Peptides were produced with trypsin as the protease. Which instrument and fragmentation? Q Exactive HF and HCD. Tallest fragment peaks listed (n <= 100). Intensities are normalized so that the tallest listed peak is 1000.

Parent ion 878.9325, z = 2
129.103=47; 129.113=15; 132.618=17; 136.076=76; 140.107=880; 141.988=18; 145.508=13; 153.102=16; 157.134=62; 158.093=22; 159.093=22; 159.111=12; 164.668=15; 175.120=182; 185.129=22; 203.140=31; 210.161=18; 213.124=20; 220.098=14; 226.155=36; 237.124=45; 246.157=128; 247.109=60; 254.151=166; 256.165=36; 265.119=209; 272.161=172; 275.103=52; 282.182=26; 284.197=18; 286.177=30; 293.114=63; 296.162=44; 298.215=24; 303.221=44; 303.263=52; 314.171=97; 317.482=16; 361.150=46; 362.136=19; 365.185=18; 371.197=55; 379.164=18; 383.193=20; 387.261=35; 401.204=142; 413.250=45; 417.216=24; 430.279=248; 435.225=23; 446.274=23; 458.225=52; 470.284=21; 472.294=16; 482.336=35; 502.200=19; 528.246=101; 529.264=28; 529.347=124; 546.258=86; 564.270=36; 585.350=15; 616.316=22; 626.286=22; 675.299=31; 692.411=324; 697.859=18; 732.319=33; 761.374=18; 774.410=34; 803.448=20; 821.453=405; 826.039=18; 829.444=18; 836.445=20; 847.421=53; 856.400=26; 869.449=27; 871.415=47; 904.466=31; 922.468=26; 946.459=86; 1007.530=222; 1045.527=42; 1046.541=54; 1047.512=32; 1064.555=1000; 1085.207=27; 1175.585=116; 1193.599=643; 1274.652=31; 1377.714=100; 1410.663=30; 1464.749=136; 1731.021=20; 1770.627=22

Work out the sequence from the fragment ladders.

Precursor (2+) at m/z 878.9325: neutral mass 1755.850 Da.

Start at 19.018 (water plus a proton) and follow the y series from the C-terminus:
y1 175.120: +156.102 = R
y2 246.157: +71.037 = A
y 430.279: +184.122 = tentatively A + L/I, order unknown
y 529.347: +99.068 = V
y 692.411: +163.064 = Y
y 821.453: +129.042 = E
y 1007.530: +186.077 = W
y 1064.555: +57.025 = G
y 1193.599: +129.044 = E
y 1377.714: +184.115 = tentatively A + L/I, order unknown
y 1464.749: +87.035 = S
Beyond the last y ion, up to the whole peptide (MH+): 292.11 = tentatively E + Y, order unknown

Take a proton (1.007) as the start and read the b series from the N-terminus:
b2 293.114: +292.107 = tentatively E + Y, order unknown
b 564.270: +271.156 = a gap (residues unknown)

Together the steps give [gap 292.107]S[gap 184.115]EGWEYV[gap 184.122]AR, with each open stretch written as its mass.

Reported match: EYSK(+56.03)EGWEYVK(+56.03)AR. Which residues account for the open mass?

EY accounts for the 292.107 gap (calc. 292.106).
K(+56.03) accounts for the 184.115 gap (calc. 184.121).
K(+56.03) accounts for the 184.122 gap (calc. 184.121).
Total: 1755.847 Da calculated, 1755.850 Da from the precursor.

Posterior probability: 0.90
Fragment annotation:
129.113 imm R
136.076 imm Y
158.093 y1-NH3
159.093 imm W
175.120 y1
246.157 y2
254.151 int. SK(+56.03)-H2O
256.165 int. K(+56.03)A
265.119 a2
272.161 int. SK(+56.03)
275.103 b2-H2O
284.197 int. VK(+56.03)
286.177 int. K(+56.03)E-CO
293.114 b2
296.162 int. K(+56.03)E-H2O
314.171 int. K(+56.03)E
362.136 b3-H2O
383.193 int. SK(+56.03)E-H2O
401.204 int. SK(+56.03)E
413.250 y3-NH3
417.216 int. YSK(+56.03)-H2O
430.279 y3
435.225 int. YSK(+56.03)
458.225 int. SK(+56.03)EG
529.347 y4
546.258 b4-H2O
564.270 b4
675.299 b5-H2O
692.411 y5
732.319 b6-H2O
803.448 y6-H2O
821.453 y6
1007.530 y7
1046.541 y8-H2O
1064.555 y8
1175.585 y9-H2O
1193.599 y9
1377.714 y10
1464.749 y11